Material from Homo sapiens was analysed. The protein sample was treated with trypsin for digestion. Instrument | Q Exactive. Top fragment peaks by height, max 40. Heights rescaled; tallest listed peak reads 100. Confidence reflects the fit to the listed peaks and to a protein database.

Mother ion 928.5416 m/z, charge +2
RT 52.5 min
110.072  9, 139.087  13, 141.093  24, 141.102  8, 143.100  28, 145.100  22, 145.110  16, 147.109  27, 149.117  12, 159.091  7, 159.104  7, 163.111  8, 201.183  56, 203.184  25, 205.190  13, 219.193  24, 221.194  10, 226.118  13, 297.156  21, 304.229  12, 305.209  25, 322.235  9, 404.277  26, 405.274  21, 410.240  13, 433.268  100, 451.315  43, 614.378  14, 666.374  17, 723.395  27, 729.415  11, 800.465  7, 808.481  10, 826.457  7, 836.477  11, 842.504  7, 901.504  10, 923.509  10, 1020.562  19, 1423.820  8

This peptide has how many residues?
10 residues long.

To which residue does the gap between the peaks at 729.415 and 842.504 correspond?
Difference 113.089, in line with leucine or isoleucine (L/I) (residue mass 113.084).

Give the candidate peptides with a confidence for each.
1) [iTRAQ8plex]-QPQAIITWYK[iTRAQ8plex] | 99%

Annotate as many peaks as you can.
y1: 451.315
y2: 614.378
y3: 800.465
y4: 901.504
y9: 1423.820
b1: 433.268
b4: 729.415
b5: 842.504
a1: 405.274
PQA internal: 297.156
PQAI internal: 410.240
imm W: 159.091
tag ion: 305.209

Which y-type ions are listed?
y1, y2, y3, y4 and y9.

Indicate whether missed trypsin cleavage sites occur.
None present.

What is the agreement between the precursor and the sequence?
Since the calculated m/z is 928.5481, the error works out to -7.0 ppm.